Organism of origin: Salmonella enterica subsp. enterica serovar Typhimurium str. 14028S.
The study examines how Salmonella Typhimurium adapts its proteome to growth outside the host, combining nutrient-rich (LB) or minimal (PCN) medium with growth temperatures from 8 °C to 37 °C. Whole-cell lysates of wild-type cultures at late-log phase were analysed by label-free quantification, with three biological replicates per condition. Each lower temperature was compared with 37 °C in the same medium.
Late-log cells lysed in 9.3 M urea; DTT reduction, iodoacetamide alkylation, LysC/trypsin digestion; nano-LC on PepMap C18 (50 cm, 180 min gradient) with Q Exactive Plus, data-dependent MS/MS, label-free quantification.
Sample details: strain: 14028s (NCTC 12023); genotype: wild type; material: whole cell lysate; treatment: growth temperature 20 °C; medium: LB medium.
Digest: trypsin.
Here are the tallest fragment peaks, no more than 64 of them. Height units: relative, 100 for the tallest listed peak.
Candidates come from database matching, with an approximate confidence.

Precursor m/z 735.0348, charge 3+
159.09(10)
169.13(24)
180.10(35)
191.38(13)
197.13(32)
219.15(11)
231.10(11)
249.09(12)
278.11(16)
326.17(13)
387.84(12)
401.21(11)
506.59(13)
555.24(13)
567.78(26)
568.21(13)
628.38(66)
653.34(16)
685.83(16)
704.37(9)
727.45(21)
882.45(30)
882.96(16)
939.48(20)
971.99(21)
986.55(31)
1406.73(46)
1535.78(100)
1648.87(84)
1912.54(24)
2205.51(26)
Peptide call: [-17.0265]-QLTNDLETARAEGLFKEER [0.90]
Modifications: cyclisation to pyroglutamate on the N-terminus
Molecular formula: C94H151N27O34
Calculated mass: 2202.0917 Da
Matched intensity: 46%
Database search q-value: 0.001
Measured neutral mass: 2202.083 Da
Stretches of unproven order: Q1-T3, A9-R19
Peak identities: 653.34 (y11^2+), 1406.73 (y12), 1535.78 (y13), 1648.87 (y14), 882.45 (y15^2+), 939.48 (y16^2+), 326.17 (b3), 555.24 (b5), 197.13 (a2), 231.10 (internal-ET)